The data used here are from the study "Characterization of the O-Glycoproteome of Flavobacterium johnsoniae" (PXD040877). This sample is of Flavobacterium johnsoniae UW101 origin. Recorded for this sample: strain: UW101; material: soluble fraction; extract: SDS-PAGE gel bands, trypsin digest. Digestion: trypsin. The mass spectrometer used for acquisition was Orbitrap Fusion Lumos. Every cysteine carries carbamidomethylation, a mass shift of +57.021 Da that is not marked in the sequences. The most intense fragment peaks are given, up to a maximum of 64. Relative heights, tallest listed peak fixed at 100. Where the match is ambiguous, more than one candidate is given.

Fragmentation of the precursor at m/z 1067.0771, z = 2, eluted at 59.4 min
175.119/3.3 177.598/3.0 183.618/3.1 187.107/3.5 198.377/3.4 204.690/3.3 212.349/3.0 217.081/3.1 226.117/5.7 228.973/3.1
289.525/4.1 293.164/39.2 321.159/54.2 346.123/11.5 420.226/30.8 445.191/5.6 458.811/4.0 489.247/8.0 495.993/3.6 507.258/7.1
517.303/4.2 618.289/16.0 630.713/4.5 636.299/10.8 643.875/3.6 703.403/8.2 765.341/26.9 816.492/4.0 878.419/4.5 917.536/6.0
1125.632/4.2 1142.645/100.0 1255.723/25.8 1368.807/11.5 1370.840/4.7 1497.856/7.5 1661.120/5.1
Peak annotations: y1+ at 175.119, internal-VS at 187.107, internal-SE at 217.081, internal-PQ at 226.117, a2+ at 293.164, b2+ at 321.159, internal-SEE at 346.123, b3+ at 420.226, internal-VSEE at 445.191, b4-H2O+ at 489.247, b4+ at 507.258, y4+ at 517.303, b5-H2O+ at 618.289, b5+ at 636.299, y6+ at 703.403, b6+ at 765.341, y7+ at 816.492, b7+ at 878.419, y8+ at 917.536, y10-NH3+ at 1125.632, y10+ at 1142.645, y11+ at 1255.723, y12+ at 1368.807, y13+ at 1497.856
Candidate sequences:
1. [Delta:H(2)C(2)]-FFVSEEILPQTLSVLQTR (confidence 90%)
Modified residues: an acetaldehyde adduct on the N-terminus; Precursor mass error: -5.7 ppm; Explained intensity: 89%; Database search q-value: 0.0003; Protein: Glycine dehydrogenase (decarboxylating) (gcvP, A5FMT0); Residues: 169-186; Observed mass: 2132.140 Da; Order not fixed by the main ion series: F1-F2, P9-Q10, S13-V14, L15-T17